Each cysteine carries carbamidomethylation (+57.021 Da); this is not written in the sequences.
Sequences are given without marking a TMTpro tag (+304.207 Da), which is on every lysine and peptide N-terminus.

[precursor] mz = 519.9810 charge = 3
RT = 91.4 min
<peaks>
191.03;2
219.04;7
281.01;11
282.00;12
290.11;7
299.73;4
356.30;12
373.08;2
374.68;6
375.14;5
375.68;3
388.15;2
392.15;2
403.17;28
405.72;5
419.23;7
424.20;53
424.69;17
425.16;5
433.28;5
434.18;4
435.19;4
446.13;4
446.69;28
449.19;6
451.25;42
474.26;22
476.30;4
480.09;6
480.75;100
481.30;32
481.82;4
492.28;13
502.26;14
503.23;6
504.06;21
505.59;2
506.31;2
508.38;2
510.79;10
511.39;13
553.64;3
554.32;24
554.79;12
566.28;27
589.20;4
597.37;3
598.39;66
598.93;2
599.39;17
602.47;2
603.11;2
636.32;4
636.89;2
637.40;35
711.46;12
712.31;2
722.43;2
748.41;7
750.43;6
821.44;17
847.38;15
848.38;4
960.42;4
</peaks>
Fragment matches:
y1: 451.25
y2: 598.39
y2²⁺: 299.73
y3: 711.46
y3²⁺: 356.30
y4²⁺: 405.72
b3: 748.41
b4: 847.38
b4²⁺: 424.20
b5: 960.42
b5²⁺: 480.75
b6²⁺: 554.32
y1-H2O: 433.28
y3+i: 712.31
b4+i: 848.38
Peptide call: EWQVLFK (almost certain)
Modified residues: only the fixed ones | Molecular formula: C63[13C]14H118N12[15N]4O17 | Monoisotopic mass: 1556.9212 Da | Precursor error: -0.0 ppm | Backbone bonds with an ion: 4 of 6 | Source protein: Periplasmic divalent cation tolerance protein cutA (KY5_2533c, A0A291Q745) | Precursor neutral mass: 1556.921 Da | Order taken from the database: E1-Q3

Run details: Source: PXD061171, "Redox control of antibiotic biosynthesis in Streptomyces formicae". Source species: Streptomyces formicae. Recorded for this sample: material: whole-cell biomass; medium: SFM agar; time: 5 days growth. Proteolytic enzyme: trypsin. Instrument = Orbitrap Eclipse; fragmentation = CID. Expect fragment mass errors of up to 0.5 m/z.